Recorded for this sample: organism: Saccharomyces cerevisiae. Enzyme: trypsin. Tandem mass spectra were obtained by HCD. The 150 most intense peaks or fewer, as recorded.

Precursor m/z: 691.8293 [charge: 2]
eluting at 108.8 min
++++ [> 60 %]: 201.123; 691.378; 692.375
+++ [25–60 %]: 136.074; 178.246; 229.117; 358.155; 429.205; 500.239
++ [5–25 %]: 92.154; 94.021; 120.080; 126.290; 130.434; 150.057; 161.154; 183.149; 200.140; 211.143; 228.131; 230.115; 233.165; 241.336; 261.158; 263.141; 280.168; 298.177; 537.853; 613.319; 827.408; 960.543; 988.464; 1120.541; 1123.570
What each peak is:
  150.057 y1 +M
  263.141 y2 +L
  229.117 b2 +DI
  358.155 b3 +E
  429.205 b4 +A
  500.239 b5 +A
  613.319 b6 +L
  988.464 b9-H2O
  201.123 a2
  200.140 int(NL-CO)
  228.131 int(NL)
  136.074 imm(Y)
Likeliest peptide: DIEAALETYNLM
Match confidence: firm
Mods: none
Formula: C60H95N13O22S
Calculated monoisotopic mass: 1381.6435 Da
Precursor mass error: +0.4 ppm
Share of listed intensity explained: 42%
Bond coverage: 7 of 11
Neutral mass: 1381.644 Da
Residues whose order the peaks leave open: D1-I2, E7-N10